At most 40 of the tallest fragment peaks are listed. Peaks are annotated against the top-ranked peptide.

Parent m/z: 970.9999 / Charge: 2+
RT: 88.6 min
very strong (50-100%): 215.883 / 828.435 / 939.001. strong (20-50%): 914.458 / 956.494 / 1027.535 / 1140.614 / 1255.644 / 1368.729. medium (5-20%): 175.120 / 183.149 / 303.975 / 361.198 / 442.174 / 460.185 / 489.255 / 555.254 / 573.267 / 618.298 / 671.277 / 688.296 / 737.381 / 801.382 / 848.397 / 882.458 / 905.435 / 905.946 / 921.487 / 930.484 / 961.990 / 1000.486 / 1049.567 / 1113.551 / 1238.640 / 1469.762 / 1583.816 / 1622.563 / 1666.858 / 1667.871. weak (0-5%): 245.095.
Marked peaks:
175.120 → y(1) +R
361.198 → y(2) +W
489.255 → y(3) +Q
618.298 → y(4) +E
828.435 → y(6) +PI
956.494 → y(7) +Q
1027.535 → y(8) +A
1140.614 → y(9) +L
1255.644 → y(10) +D
1368.729 → y(11) +L
1469.762 → y(12) +T
1583.816 → y(13) +N
573.267 → b(5)
801.382 → b(7) +LD
914.458 → b(8) +L
1113.551 → b(10) +AQ
1666.858 → y(14)-CH4SO
905.946 → y(15)-NH3^2
555.254 → b(5)-H2O
737.381 → b(7)-CH4SO
1049.567 → b(10)-CH4SO
183.149 → a(2)
939.001 → precursor-CH4SO^2
961.990 → precursor-H2O^2
245.095 → int(PM[+15.9949])
460.185 → int(PM[+15.9949]NT)
688.296 → int(PM[+15.9949]NTLD)
1667.871 → y(14)-CH4SO M+1
Candidate peptides:
1. IPM[+15.9949]NTLDLAQPIEQWR	confident, 99%
PTMs: oxidation on M3
Chemical formula: C86H137N23O26S
Calculated monoisotopic mass: 1939.9826 Da
Mass error: +1.4 ppm
Bonds covered: 12 of 15
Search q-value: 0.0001
Source protein: Synaptotagmin-2 isoform X1 (syt2a, A0AC58INT1)
Residues: 251-266
Order taken from the database: I1-M3, P11-I12

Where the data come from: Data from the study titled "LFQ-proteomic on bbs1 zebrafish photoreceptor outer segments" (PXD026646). Sample species: Danio rerio. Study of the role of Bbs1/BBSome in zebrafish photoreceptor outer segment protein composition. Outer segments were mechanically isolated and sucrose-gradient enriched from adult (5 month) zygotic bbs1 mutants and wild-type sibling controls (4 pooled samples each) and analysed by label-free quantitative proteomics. Conditions of this sample: material: photoreceptor outer segments (retina); genotype: bbs1 knockout; time: adult, 5 months; extract: sucrose gradient enriched outer segments. Peptides were produced with trypsin as the protease. For these measurements the instrument was Q Exactive HF and fragmentation was done by HCD.